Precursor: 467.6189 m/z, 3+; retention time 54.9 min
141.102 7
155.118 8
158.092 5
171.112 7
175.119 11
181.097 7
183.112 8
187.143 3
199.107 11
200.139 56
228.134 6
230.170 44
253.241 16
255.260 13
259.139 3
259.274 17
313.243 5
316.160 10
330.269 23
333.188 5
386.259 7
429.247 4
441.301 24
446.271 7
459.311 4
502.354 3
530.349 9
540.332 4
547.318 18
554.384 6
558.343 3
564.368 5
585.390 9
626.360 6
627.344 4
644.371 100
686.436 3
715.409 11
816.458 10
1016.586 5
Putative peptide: NIK[TMT6plex]TAPTIGTR - almost certain, 99%
Modifications: a TMT 6/10/11-plex tag on K3; Molecular formula: C58[13C]4H110N17[15N]O18; Monoisotopic mass: 1399.8350 Da; Explained intensity: 74%; Protein: Uncharacterized protein (MGAL_10B077567, A0A8B6HIW0); Residues: 11-21; Taxon: Mytilus galloprovincialis; Measured neutral mass: 1399.835 Da
Ions assigned: y(6)+ = 644.371; a(2)+ = 200.139; whole tag = 230.170; int. K[TMT6plex]T-H2O = 441.301; y(5)+ = 547.318; y(7)+ = 715.409; y(1)+ = 175.119; int. PT = 199.107; y(3)-NH3+ = 316.160; y(8)+ = 816.458; int. K[TMT6plex]TA = 530.349; b(3)+ = 585.390; y(4)+ = 446.271; int. PT-H2O = 181.097; int. IG = 171.112; y(6)-H2O+ = 626.360; b(2)+ = 228.134; y(3)+ = 333.188; y(1)-NH3+ = 158.092; int. K[TMT6plex]T = 459.311; y(6)-NH3+ = 627.344; y(4)-NH3+ = 429.247; b(4)+ = 686.436; y(2)-NH3+ = 259.139

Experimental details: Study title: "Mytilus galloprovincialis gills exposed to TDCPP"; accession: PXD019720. Sample: Mytilus galloprovincialis. Recorded for this sample: run type: fraction series; material: gills; mixed conditions: control, solvent control (acetone) and TDCPP 10 µg/L at 7 and 28 days; extract: high pH reversed-phase peptide fraction; fraction: fraction 5. Digestion of the proteins employed trypsin. The mass spectrometer was LTQ Orbitrap Elite.